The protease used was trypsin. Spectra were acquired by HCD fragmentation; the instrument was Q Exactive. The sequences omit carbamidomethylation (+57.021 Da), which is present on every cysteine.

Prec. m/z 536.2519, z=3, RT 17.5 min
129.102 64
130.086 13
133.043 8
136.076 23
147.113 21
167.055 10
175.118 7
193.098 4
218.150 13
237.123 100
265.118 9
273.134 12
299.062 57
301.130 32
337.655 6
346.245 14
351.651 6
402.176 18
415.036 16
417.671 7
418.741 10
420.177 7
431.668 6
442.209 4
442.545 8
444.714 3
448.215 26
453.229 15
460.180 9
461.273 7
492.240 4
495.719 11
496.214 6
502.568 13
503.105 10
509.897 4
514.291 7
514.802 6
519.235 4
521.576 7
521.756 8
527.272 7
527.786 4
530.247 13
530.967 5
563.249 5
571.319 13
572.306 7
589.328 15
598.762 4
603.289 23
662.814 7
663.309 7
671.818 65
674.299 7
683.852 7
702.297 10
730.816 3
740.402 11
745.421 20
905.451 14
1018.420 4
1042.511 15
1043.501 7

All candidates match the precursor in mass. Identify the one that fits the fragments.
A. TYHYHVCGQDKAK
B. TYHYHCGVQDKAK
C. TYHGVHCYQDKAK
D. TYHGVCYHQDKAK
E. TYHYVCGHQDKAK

Option B, TYHYHCGVQDKAK.

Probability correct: 99%
Annotated peaks: y1 at 147.113, y2 at 218.150, y3 at 346.245, y4 at 461.273, y5 at 589.328, y7 at 745.421, y8 at 905.451, y8^2 at 453.229, y9 at 1042.511, y9^2 at 521.756, y10^2 at 603.289, y11^2 at 671.818, y11^3 at 448.215, y12^3 at 502.568, b2 at 265.118, b3 at 402.176, b5 at 702.297, b5^2 at 351.651, b6^2 at 431.668, b7^2 at 460.180, b8 at 1018.420, b12^2 at 730.816, y1-H2O at 129.102, y1-NH3 at 130.086, y5-H2O at 571.319, y5-NH3 at 572.306, y8-NH3^2 at 444.714, y11-H2O^2 at 662.814, y11-NH3^2 at 663.309, a2 at 237.123, a5 at 674.299, precursor-H2O^3 at 530.247, YH-CO internal at 273.134, YH internal at 301.130, immonium C(cam) at 133.043, immonium Y at 136.076